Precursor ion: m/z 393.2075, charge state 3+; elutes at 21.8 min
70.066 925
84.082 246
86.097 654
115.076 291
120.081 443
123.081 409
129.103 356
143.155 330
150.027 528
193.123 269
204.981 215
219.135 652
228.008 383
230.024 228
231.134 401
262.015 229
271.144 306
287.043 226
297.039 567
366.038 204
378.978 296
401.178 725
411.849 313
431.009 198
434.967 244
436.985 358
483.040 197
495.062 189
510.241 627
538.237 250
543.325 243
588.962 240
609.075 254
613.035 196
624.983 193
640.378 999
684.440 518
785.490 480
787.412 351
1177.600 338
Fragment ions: {"70.066": "imm. P", "219.135": "y2", "401.178": "b3", "510.241": "a4", "538.237": "b4", "543.325": "y5", "640.378": "y6"}
Interpretation: REDHPARPTV 90%
Chemical formula: C49H80N18O16; Precursor error: +0.6 ppm; Bond coverage: 4 of 9; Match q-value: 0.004; Source protein: Plectin (PLEC, Q15149); Protein positions: 821-830; Precursor neutral mass: 1176.601 Da

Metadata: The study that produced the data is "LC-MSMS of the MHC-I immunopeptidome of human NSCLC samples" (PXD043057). Biological source: Homo sapiens. Frozen tumor tissue homogenized in CHAPS lysis buffer; MHC I complexes immunoprecipitated with W6/32 antibody beads, acid-eluted, peptides desalted on C18 stage tips; label-free nanoLC-MS/MS (C18, positive mode) on Q Exactive HF or Orbitrap Exploris 480. Sample details: material: lung tumor tissue; clinical group: non-small cell lung carcinoma; extract: MHC class I immunoprecipitation (W6/32), eluted peptides. Note that the peptides were measured with no protease digestion.